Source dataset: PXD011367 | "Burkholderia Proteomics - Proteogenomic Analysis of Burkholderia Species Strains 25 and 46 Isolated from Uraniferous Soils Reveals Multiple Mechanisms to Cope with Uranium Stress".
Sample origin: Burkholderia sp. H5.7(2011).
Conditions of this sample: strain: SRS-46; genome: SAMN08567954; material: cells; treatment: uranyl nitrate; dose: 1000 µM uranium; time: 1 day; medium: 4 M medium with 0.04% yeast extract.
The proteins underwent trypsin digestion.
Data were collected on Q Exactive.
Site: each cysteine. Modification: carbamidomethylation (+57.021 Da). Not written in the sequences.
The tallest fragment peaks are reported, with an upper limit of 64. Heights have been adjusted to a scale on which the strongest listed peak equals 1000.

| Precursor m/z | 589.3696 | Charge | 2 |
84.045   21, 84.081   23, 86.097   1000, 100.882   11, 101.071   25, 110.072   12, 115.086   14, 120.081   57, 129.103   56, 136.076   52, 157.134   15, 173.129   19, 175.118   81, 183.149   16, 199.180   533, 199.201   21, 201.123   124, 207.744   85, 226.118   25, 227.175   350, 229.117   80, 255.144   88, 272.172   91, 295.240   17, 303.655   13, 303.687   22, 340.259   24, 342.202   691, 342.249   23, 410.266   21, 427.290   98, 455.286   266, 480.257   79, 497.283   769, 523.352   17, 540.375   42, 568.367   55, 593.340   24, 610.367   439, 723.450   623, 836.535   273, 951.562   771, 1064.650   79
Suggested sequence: ILDILLPQPR
Match confidence: firm, 99%
Modified residues: none; Formula: C55H96N14O14; Calculated monoisotopic mass: 1176.7230 Da; Mass error: +1.4 ppm; Matched intensity: 93%; Bonds covered: 8 of 9; Precursor neutral mass: 1176.725 Da
Annotation: 175.118 (y1) | 272.172 (y2) | 497.283 (y4) | 610.367 (y5) | 723.450 (y6) | 836.535 (y7) | 951.562 (y8) | 1064.650 (y9) | 227.175 (b2) | 342.202 (b3) | 455.286 (b4) | 568.367 (b5) | 255.144 (y2-17) | 480.257 (y4-17) | 593.340 (y5-17) | 199.180 (a2) | 427.290 (a4) | 540.375 (a5) | 201.123 (int(LD-28)) | 226.118 (int(PQ)) | 229.117 (int(LD)) | 340.259 (int(ILL)) | 84.045 (Imm-Q-17) | 86.097 (Imm-L/I) | 101.071 (Imm-Q)